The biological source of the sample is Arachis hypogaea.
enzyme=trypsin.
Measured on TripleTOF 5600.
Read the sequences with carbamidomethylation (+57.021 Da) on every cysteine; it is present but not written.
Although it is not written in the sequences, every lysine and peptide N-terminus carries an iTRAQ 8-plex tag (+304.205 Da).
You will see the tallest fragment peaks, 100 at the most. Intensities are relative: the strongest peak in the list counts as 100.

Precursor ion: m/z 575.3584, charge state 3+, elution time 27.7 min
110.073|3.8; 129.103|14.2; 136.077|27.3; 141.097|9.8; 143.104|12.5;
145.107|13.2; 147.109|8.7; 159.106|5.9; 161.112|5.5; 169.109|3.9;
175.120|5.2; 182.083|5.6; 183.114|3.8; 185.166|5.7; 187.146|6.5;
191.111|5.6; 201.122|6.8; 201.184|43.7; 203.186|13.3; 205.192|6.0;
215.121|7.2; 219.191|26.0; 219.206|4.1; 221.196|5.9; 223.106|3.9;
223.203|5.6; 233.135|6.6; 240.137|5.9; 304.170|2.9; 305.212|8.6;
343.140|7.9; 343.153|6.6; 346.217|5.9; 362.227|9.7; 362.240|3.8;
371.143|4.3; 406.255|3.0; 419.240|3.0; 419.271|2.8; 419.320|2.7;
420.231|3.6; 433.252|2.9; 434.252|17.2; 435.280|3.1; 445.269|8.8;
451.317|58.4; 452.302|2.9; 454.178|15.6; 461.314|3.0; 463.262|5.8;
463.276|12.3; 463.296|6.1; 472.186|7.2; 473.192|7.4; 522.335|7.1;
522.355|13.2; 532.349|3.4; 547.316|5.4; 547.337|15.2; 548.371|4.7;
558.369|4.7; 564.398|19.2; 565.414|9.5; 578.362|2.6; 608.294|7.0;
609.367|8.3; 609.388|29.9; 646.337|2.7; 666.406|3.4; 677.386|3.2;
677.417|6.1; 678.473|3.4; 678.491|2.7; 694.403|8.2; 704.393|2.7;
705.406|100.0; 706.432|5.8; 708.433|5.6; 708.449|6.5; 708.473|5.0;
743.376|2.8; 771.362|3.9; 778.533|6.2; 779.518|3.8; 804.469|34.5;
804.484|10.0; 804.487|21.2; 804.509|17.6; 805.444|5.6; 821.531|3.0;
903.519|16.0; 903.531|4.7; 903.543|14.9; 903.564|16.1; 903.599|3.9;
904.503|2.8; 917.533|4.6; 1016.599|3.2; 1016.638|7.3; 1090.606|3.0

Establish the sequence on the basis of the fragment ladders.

Precursor m/z = 575.3584, charge = 3+, neutral mass = 1723.053 Da.

y ions read from the C-terminal end; the starting point is water plus a proton (19.018):
y1 451.317: +432.299 = K(+304.21)
y2 522.355: +71.038 = A
y3 609.388: +87.033 = S
y4 708.449: +99.061 = V
y5 821.531: +113.082 = L/I
Interval from the last y ion to the full peptide (MH+): 902.53 = a gap (residues unknown)

b ladder, read from the N-terminal end, beginning with a proton (1.007):
b1 362.240: +361.233 = G with the terminal +304.21
b2 463.276: +101.036 = T
b4 705.406: +242.130 = a gap that fits E + L/I (order open)
b5 804.484: +99.078 = V
b6 903.543: +99.059 = V
b7 1016.638: +113.095 = L/I

The steps fix GT[242.130]VVLVSAK, where a mass stands for residues that they leave open. Leu and Ile weigh the same, so both are written L.

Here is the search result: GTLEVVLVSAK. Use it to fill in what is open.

Gap 242.130 -> LE (242.127)
The whole peptide comes to 1723.070 Da, against 1723.053 measured.

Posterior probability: 0.99
Identified fragments: 305.212: cleaved tag | 346.217: y4-NH3++ | 362.240: b1 | 435.280: a2 | 445.269: b2-H2O | 451.317: y1 | 452.302: y6-NH3++ | 463.276: b2 | 522.355: y2 | 548.371: a3 | 609.388: y3 | 705.406: b4 | 708.449: y4 | 804.484: b5 | 804.509: y5-NH3 | 821.531: y5 | 903.543: b6 | 903.599: y6-NH3 | 1016.638: b7